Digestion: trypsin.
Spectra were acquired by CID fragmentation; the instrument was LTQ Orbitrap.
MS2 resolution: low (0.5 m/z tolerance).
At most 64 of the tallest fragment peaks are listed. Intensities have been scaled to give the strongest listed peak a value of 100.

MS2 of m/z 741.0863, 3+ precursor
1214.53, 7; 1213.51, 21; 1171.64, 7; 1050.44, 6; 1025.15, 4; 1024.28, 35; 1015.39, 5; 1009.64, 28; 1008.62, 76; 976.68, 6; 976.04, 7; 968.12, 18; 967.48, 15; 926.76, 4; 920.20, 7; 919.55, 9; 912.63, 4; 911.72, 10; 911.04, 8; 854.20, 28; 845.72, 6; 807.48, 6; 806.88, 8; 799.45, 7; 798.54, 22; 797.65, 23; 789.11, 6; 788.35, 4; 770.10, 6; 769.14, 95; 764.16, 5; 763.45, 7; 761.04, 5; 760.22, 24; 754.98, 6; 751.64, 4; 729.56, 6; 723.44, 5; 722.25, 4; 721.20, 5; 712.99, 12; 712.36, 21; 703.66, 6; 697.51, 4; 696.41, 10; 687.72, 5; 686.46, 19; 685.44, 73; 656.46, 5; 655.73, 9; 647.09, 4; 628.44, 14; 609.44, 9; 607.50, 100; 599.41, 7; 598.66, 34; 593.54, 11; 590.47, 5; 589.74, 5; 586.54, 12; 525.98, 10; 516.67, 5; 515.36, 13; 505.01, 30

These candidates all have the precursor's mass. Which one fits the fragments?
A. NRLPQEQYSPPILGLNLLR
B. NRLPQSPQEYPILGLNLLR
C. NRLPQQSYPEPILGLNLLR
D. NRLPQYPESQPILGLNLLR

Option B: NRLPQSPQEYPILGLNLLR. Matching the b and y ions to the spectrum gives 21 for A, 27 for B, 21 for C and 21 for D.

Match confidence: 99%
Ions assigned: y9^2 505.01, y4 515.36, b9^2 525.98, y10^2 586.54, b10^2 607.50, b5 609.44, y5 628.44, b11^2 655.73, y6 685.44, y6+i 686.46, b6 696.41, b6+i 697.51, b12^2 712.36, y13^2 763.45, b13^2 769.14, b14^2 797.65, y7 798.54, y7+i 799.45, y14^2 806.88, b15^2 854.20, y8 911.72, y8+i 912.63, y16^2 919.55, y17^2 976.04, y9 1008.62, y9+i 1009.64, b18^2 1024.28, y10 1171.64, b10 1213.51, b10+i 1214.53